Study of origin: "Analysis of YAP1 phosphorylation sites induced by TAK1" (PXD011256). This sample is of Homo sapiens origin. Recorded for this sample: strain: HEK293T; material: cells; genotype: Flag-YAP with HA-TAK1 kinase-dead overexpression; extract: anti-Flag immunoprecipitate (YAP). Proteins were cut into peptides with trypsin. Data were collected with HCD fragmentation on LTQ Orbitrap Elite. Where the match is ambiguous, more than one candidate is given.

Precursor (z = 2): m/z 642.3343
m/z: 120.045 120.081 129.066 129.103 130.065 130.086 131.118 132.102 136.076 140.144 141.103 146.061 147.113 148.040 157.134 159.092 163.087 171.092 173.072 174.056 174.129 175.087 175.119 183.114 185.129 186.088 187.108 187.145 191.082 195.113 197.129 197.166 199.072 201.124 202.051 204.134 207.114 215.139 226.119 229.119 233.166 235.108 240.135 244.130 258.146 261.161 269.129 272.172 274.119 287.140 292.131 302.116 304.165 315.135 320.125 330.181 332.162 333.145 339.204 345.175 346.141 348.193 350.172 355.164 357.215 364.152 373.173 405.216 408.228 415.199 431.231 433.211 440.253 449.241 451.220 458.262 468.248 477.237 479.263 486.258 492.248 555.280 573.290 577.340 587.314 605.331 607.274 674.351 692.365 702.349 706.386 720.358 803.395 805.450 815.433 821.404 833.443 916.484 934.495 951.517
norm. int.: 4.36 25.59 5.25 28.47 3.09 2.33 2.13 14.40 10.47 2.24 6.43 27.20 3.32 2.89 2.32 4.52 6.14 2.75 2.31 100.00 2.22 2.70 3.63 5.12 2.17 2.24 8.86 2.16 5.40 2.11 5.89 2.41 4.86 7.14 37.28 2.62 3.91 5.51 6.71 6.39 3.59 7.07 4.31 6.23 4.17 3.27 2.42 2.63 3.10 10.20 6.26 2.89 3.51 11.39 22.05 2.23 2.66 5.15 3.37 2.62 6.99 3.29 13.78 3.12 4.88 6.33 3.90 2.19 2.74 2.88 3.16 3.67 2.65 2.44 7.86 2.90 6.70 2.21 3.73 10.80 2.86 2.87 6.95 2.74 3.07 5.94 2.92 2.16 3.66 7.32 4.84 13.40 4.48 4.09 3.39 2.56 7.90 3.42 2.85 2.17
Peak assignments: Imm-F (120.081), y1 (132.102), Imm-W (159.092), a2 (201.124), b2 (229.119), SFL-H2O internal (330.181), y2-H2O (332.162), b3-H2O (339.204), KES internal (345.175), ESF-H2O internal (346.141), SFL internal (348.193), y2 (350.172), DKE-H2O internal (355.164), b3 (357.215), ESF internal (364.152), DKE internal (373.173), y3-H2O (433.211), SFLT internal (449.241), y3 (451.220), a4 (458.262), b4-H2O (468.248), ESFL internal (477.237), b4 (486.258), KESF internal (492.248), b5-H2O (555.280), b5 (573.290), a6 (692.365), b6-H2O (702.349), b6 (720.358), a7 (805.450), b7-H2O (815.433), b7 (833.443), b8-H2O (916.484), b8 (934.495)
Likeliest peptide: LDKESFLTW(+31.99)L
Confidence: 0.90
Error: +7.4 ppm; Intensity explained: 31%; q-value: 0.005; From protein: Transcriptional coactivator YAP1 (YAP1, P46937); Residues: 495-504; Organism: Homo sapiens; Neutral mass: 1282.654 Da